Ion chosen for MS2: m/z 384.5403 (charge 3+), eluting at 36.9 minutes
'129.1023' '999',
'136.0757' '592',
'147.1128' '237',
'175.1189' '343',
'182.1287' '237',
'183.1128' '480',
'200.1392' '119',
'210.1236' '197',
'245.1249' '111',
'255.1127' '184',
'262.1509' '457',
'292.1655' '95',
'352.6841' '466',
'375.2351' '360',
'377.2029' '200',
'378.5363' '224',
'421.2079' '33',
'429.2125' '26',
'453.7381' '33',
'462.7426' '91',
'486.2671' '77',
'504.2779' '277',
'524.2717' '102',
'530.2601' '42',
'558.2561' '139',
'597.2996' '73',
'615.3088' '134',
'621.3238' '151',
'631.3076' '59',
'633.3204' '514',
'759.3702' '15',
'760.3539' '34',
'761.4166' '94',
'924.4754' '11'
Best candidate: QVYKEEISR, secure
Mods: none; Chemical formula: C50H82N14O17; Intensity explained: 54%; Cleavages seen: 7 of 8; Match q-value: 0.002; Peptide ends: one end was not made by the enzyme
Identified fragments: y(1) at 175.1189; y(2) at 262.1509; y(3) at 375.2351; y(4) at 504.2779; y(5) at 633.3204; y(6) at 761.4166; y(7) at 924.4754; y(7)^2 at 462.7426; y(2)-NH3 at 245.1249; y(4)-H2O at 486.2671; y(5)-H2O at 615.3088; y(7)-H2O^2 at 453.7381; b(2)-H2O at 210.1236; b(5)-NH3 at 631.3076; b(6)-H2O at 759.3702; b(6)-NH3 at 760.3539; a(2) at 200.1392; prec-H2O^3 at 378.5363; YK internal at 292.1655; YKE internal at 421.2079; immonium Y at 136.0757

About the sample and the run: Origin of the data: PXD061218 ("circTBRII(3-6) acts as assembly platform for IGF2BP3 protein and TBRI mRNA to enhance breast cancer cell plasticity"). In terms of species, the sample is from Homo sapiens. The sample: strain: MDA-MB-231; material: cell lysate; extract: RNA pull-down with biotinylated antisense probe, on-bead tryptic digest. Digestion of the proteins employed trypsin. Spectra from Orbitrap Exploris 480, fragmentation method HCD.